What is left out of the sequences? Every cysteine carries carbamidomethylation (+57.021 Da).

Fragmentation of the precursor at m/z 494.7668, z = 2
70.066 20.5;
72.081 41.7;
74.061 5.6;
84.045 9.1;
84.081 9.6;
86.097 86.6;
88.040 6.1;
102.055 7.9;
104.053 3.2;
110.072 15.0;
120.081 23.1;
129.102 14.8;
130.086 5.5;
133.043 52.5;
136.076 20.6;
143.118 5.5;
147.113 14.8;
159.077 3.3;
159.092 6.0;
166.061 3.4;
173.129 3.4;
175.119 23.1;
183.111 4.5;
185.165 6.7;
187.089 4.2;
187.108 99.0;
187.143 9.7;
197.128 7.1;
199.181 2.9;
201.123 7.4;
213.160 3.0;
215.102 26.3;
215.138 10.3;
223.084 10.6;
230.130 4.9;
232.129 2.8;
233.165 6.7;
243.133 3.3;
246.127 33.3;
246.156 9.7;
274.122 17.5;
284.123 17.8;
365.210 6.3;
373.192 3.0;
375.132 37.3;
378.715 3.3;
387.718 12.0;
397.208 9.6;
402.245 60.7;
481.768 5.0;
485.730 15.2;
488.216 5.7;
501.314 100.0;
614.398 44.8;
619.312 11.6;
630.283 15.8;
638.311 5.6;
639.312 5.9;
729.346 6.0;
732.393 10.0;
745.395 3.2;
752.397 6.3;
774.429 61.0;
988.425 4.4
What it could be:
1. DVCIVGVAR (0.99)
Modifications: only the fixed ones; Theoretical neutral mass: 987.5172 Da; Precursor error: +1.9 ppm; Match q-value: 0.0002; Measured neutral mass: 987.519 Da
Annotation:
175.119,y1
246.156,y2
402.245,y4
501.314,y5
614.398,y6
774.429,y7
387.718,y7^2
215.102,b2
375.132,b3
488.216,b4
88.040,a1
187.108,a2
185.165,internal IV-28
213.160,internal IV
246.127,internal CI-28
274.122,internal CI
373.192,internal VCI
72.081,imm. V
86.097,imm. L/I
133.043,imm. C(cam)

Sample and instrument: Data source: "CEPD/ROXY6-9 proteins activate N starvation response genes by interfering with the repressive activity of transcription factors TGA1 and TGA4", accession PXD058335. Organism(s): Arabidopsis thaliana. The sample: strain: Col-0; material: root; treatment: biotin 150 µM, 1 h; extract: streptavidin pull-down of biotinylated proteins. Digestion enzyme: trypsin. Spectra from Q Exactive HF. These are deconvoluted peaks, so an ion of higher charge, the precursor included, can appear at its 1+ m/z.